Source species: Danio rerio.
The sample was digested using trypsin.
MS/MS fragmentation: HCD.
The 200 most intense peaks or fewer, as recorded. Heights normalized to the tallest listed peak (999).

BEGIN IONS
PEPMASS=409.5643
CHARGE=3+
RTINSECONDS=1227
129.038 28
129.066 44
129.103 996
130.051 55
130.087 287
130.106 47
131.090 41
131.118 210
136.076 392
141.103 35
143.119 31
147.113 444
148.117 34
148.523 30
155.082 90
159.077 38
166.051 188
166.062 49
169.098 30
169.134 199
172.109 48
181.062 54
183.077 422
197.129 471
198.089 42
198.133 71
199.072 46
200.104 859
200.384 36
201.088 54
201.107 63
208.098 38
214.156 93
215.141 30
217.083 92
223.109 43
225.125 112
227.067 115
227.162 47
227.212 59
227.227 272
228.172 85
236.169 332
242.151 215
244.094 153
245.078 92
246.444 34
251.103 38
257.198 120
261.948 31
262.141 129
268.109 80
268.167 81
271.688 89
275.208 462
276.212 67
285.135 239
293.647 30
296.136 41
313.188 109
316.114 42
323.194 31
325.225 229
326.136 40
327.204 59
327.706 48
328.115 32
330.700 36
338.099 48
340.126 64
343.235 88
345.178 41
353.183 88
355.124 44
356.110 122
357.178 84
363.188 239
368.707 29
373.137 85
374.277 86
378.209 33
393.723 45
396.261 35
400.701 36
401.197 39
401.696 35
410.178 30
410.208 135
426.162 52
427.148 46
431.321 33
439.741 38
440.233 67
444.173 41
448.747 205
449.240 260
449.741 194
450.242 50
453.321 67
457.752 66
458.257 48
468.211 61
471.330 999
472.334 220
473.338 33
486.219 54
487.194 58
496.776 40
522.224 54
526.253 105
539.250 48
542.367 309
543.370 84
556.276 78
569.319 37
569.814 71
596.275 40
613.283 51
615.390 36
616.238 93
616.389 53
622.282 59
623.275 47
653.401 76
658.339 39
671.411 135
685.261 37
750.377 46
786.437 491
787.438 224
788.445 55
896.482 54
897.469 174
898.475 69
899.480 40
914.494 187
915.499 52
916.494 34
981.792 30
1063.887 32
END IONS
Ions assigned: 147.113 [y1 +K] | 275.208 [y2 +K] | 374.277 [y3 +V] | 471.330 [y4 +P] | 236.169 [y4²⁺] | 542.367 [y5 +A] | 271.688 [y5²⁺] | 671.411 [y6 +E] | 786.437 [y7 +D] | 393.723 [y7²⁺] | 914.494 [y8 +Q] | 457.752 [y8²⁺] | 200.104 [b2 +AQ] | 313.188 [b3 +I] | 556.276 [b5 +QD] | 129.103 [y1-H2O] | 130.087 [y1-NH3] | 257.198 [y2-H2O] | 453.321 [y4-H2O] | 653.401 [y6-H2O] | 327.204 [y6-H2O²⁺] | 896.482 [y8-H2O] | 897.469 [y8-NH3] | 448.747 [y8-H2O²⁺] | 449.240 [y8-NH3²⁺] | 569.319 [y10-H2O²⁺] | 569.814 [y10-NH3²⁺] | 183.077 [b2-NH3] | 539.250 [b5-NH3] | 172.109 [a2] | 141.103 [internal AP-CO] | 169.098 [internal AP] | 169.134 [internal PV-CO] | 197.129 [internal PV] | 201.088 [internal EA] | 214.156 [internal QI-CO] | 217.083 [internal DE-CO] | 227.067 [internal DE-H2O] | 228.172 [internal VK] | 242.151 [internal QI] | 244.094 [internal QD] | 245.078 [internal DE] | 268.167 [internal APV] | 316.114 [internal DEA] | 325.225 [internal PVK] | 355.124 [internal QDE-H2O] | 357.178 [internal IQD] | 373.137 [internal QDE] | 396.261 [internal APVK] | 444.173 [internal QDEA] | 486.219 [internal IQDE] | 130.106 [y1-H2O isotope] | 131.090 [y1-NH3 isotope] | 148.117 [y1 isotope] | 198.133 [internal PV isotope] | 201.107 [b2 isotope] | 276.212 [y2 isotope] | 327.706 [y6-H2O²⁺ isotope] | 449.741 [y8-NH3²⁺ isotope] | 450.242 [y8-NH3²⁺ 2nd isotope] | 458.257 [y8²⁺ isotope] | 472.334 [y4 isotope] | 473.338 [y4 2nd isotope] | 543.370 [y5 isotope] | 787.438 [y7 isotope] | 788.445 [y7 2nd isotope] | 898.475 [y8-NH3 isotope] | 899.480 [y8-NH3 2nd isotope] | 915.499 [y8 isotope]
Hits:
1. AQIQDEAPVKK - 0.99
Modified residues: none
Chemical formula: C53H91N15O18
Theoretical neutral mass: 1225.6667 Da
Precursor mass error: +3.6 ppm
Explained intensity: 70%
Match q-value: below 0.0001
Protein's organism: Danio rerio
Order taken from the database: A1-Q2